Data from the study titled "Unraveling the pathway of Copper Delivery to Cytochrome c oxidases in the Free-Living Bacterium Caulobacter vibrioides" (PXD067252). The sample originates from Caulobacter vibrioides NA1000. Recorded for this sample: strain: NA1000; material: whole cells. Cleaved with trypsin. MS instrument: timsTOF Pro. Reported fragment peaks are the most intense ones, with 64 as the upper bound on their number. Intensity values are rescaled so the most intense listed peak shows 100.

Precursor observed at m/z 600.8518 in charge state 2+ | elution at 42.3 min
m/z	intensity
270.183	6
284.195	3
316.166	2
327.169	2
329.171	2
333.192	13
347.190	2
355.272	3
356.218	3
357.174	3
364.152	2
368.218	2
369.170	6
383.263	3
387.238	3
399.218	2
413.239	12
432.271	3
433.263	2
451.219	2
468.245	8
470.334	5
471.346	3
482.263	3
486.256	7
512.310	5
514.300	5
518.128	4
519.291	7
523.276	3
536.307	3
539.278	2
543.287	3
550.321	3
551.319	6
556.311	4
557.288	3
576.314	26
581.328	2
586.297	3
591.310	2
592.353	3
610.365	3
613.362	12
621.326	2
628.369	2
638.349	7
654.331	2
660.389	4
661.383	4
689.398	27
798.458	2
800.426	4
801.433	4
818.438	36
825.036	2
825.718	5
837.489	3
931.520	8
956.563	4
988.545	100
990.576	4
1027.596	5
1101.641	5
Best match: VIGLELGSVWK, very strong
Formula: C57H93N13O15
Mass error: -2.0 ppm
Cleavages seen: 8 of 10
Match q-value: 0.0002
From protein: Dihydrolipoyl dehydrogenase (CCNA_00346, A0A0H3C3C8)
Location: 184-194
Species: Caulobacter vibrioides
Specificity: one end was not made by the enzyme
Annotated peaks:
270.183	6	b3
284.195	3	int(IGL)
316.166	2	y2-NH3
327.169	2	none
329.171	2	none
333.192	13	y2
347.190	2	none
355.272	3	a4
356.218	3	int(LEL)
357.174	3	none
364.152	2	none
368.218	2	none
369.170	6	none
383.263	3	b4
387.238	3	none
399.218	2	none
413.239	12	int(IGLE)
432.271	3	none
433.263	2	none
451.219	2	none
468.245	8	none
470.334	5	none
471.346	3	none
482.263	3	none
486.256	7	y9-NH3++
512.310	5	b5
514.300	5	none
518.128	4	none
519.291	7	y4
523.276	3	none
536.307	3	none
539.278	2	none
543.287	3	none
550.321	3	none
551.319	6	y10++
556.311	4	none
557.288	3	none
576.314	26	y5
581.328	2	none
586.297	3	none
591.310	2	none
592.353	3	none
610.365	3	none
613.362	12	none
621.326	2	none
628.369	2	none
638.349	7	none
654.331	2	none
660.389	4	none
661.383	4	none
689.398	27	y6
798.458	2	none
800.426	4	y7-H2O
801.433	4	none
818.438	36	y7
825.036	2	none
825.718	5	none
837.489	3	none
931.520	8	y8
956.563	4	none
988.545	100	y9
990.576	4	none
1027.596	5	none
1101.641	5	y10